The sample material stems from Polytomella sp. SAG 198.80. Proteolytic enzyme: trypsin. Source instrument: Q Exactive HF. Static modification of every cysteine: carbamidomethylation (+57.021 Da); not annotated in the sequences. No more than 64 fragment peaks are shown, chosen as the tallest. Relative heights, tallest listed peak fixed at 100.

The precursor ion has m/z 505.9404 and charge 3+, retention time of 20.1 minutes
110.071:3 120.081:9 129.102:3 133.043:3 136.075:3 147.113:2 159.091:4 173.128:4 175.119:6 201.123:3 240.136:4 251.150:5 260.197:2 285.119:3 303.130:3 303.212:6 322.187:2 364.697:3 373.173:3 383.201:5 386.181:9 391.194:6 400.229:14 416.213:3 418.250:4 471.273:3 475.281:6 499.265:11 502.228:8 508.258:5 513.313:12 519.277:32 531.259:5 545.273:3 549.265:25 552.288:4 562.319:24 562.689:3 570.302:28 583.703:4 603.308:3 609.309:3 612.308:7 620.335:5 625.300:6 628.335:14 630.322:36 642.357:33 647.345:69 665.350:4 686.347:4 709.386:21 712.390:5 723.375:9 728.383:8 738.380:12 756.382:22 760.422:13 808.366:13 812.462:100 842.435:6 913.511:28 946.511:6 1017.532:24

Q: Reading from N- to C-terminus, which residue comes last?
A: Lysine, i.e. K.

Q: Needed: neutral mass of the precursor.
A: First m/z − 1.00728, then × 3: 1514.799 Da.

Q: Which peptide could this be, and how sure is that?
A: FTHLAWIQTDRK - very high

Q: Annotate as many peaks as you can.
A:
  110.071 H immonium
  120.081 F immonium
  129.102 y1-H2O
  147.113 y1
  159.091 W immonium
  303.212 y2
  322.187 int(HLA)
  386.181 b3
  400.229 y3-H2O
  471.273 a4
  499.265 b4
  552.288 b5-H2O
  570.302 b5
  630.322 y5-NH3
  647.345 y5
  728.383 a6
  756.382 b6
  760.422 y6
  946.511 y7
Probable second peptide in the scan: VTGLELPQR, charge 2, m/z 506.79; its peaks: y1 175.119, b2 201.123, y4 513.313, y5 642.357, y7 812.462, y8 913.511